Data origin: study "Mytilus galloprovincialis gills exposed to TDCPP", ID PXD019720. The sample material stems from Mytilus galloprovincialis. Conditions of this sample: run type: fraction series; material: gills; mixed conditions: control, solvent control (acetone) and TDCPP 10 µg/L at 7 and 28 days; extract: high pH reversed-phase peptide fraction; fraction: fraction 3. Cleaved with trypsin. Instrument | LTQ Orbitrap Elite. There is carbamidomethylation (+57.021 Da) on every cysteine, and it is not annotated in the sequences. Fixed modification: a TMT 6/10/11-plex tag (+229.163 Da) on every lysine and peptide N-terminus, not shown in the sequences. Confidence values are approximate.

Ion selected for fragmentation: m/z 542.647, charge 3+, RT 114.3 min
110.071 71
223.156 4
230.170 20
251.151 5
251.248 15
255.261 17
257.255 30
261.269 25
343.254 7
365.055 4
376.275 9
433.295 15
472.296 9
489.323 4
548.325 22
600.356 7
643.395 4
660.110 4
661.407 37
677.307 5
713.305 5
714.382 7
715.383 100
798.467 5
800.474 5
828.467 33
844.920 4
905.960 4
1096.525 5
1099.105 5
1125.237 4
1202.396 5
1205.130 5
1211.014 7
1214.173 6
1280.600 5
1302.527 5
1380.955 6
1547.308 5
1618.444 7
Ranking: {"LEQDLHLDGK": "99%"}
Mods: only the fixed ones; Formula: C66[13C]8H122N16[15N]2O22; Intensity explained: 65%; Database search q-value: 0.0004; Source protein: Interleukin enhancer-binding factor 2 (MGAL_10B013438, A0A8B6HEK0); Position in protein: 190-199; Precursor neutral mass: 1624.919 Da
What each peak is: 110.071 immonium H | 223.156 internal-LH-28 | 230.170 tag ion | 251.151 internal-LH | 343.254 b1 | 376.275 y1 | 433.295 y2 | 472.296 b2 | 548.325 y3 | 600.356 b3 | 643.395 y4-18 | 661.407 y4 | 715.383 b4 | 798.467 y5 | 800.474 a5 | 828.467 b5